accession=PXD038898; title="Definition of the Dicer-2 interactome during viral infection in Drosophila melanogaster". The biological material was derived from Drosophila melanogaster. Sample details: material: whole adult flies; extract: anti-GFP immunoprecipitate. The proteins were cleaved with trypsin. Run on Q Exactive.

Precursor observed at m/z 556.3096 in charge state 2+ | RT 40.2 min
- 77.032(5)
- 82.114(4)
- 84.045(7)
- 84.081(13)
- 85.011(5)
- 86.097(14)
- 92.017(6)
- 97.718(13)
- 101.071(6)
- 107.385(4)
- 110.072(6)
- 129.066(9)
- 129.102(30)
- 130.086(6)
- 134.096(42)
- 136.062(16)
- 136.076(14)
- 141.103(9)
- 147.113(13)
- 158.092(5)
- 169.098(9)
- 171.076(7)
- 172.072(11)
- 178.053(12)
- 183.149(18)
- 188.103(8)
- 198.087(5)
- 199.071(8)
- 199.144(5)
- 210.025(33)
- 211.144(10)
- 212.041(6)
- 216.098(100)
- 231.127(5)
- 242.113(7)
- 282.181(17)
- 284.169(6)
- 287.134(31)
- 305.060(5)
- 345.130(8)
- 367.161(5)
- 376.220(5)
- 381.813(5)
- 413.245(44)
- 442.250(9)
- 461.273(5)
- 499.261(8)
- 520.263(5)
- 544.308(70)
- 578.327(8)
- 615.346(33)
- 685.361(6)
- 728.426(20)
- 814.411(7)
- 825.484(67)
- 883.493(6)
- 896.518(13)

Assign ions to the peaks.
imm. K-NH3 84.081
imm. L/I 86.097
internal AG-CO 101.071
internal AG 129.066
y1-H2O 129.102
y1-NH3 130.086
internal AP-CO 141.103
y1 147.113
internal AP 169.098
internal PL-CO 183.149
a2 188.103
b2-H2O 198.087
b2-NH3 199.071
internal PL 211.144
b2 216.098
internal APL 282.181
b3 287.134
b4-NH3 367.161
y4 376.220
y9^2+ 413.245
y6 544.308
y7 615.346
y8 728.426
y9 825.484
y10 896.518

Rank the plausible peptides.
TNAPLAPAGATK (firm, 99%)

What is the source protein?
Protein bangles and beads (bnb, P29746), residues 315 to 326.

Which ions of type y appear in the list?
y1, y4, y6, y7, y8, y9 and y10.